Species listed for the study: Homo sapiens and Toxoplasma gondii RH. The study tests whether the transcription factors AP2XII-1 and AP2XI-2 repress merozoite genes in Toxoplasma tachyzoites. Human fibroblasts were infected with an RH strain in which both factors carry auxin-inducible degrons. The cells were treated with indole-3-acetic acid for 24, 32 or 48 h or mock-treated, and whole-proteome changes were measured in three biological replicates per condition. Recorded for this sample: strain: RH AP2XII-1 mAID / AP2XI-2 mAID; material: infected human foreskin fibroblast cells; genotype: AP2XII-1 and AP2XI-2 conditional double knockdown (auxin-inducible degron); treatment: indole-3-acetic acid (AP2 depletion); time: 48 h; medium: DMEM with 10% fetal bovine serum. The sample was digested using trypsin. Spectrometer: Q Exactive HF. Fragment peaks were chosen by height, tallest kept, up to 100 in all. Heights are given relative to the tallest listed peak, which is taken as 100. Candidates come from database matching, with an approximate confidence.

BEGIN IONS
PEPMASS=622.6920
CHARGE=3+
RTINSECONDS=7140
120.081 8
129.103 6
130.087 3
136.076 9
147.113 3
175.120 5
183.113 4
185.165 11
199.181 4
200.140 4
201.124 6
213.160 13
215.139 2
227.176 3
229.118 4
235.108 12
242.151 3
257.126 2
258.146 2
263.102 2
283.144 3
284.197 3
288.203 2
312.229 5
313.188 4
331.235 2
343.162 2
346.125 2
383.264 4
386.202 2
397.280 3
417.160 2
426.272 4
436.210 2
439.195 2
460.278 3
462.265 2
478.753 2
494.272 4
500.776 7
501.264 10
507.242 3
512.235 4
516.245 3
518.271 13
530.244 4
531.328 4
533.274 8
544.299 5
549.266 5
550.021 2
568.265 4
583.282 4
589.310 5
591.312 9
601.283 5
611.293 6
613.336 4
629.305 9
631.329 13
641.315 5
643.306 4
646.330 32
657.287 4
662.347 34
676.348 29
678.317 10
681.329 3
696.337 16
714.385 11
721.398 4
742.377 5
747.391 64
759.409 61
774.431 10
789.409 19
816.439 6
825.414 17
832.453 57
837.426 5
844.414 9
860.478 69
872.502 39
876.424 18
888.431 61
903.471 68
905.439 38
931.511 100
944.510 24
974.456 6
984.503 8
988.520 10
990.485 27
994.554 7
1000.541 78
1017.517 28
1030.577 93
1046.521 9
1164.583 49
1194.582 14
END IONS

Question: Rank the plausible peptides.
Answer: {"ILAQLAQQQLLQNQTR": 0.99}

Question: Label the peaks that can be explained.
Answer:
175.120,y1
199.181,a2
227.176,b2
426.272,b4
500.776,y8^2
518.271,y4
629.305,y5-NH3
646.330,y5
742.377,y6-NH3
759.409,y6
872.502,y7
994.554,b9
1000.541,y8
Likely also present: GVSPAGLAESLSR (2+, m/z 622.34): y4 462.265, y5 591.312, y6 662.347, y8 832.453